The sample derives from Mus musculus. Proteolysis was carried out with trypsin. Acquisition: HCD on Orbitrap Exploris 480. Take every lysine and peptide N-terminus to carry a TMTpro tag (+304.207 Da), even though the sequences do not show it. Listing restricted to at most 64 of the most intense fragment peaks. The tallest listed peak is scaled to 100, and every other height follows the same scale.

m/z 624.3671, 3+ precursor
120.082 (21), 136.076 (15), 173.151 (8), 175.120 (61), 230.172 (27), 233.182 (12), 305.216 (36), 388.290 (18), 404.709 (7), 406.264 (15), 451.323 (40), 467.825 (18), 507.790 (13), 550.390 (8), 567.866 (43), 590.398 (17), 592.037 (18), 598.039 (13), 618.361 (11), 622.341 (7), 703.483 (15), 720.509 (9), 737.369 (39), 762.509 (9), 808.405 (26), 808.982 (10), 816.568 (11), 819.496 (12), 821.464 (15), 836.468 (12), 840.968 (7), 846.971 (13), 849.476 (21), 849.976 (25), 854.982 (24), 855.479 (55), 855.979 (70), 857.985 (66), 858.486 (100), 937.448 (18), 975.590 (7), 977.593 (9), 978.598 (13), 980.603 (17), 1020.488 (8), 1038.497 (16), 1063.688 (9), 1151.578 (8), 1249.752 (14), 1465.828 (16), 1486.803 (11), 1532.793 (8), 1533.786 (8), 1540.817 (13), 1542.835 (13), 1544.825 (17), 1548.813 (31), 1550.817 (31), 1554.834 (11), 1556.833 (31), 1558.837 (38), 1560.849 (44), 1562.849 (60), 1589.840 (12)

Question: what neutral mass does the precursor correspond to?
The calculation (m/z − 1.00728) × 3 returns 1870.079 Da.

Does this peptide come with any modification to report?
The answer is no.

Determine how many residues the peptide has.
It has 11 residues.

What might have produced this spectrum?
TSEDAETLLKR [very high]

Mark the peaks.
175.120 (y1); 567.866 (y7++); 737.369 (b4); 305.216 (cleaved tag); 808.405 (b5); 937.448 (b6); 467.825 (y5++); 590.398 (y2-NH3); 1465.828 (y10); 1038.497 (b7); 406.264 (b1); 703.483 (y3-NH3); 1249.752 (y8); 618.361 (precursor-H2O+++); 816.568 (y4-NH3); 720.509 (y3); 1063.688 (y6); 1151.578 (b8); 1020.488 (b7-H2O); 622.341 (b3)

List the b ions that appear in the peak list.
b1, b3, b4, b5, b6, b7 and b8.

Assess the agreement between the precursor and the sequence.
Calc. m/z 624.3625, error +7.4 ppm.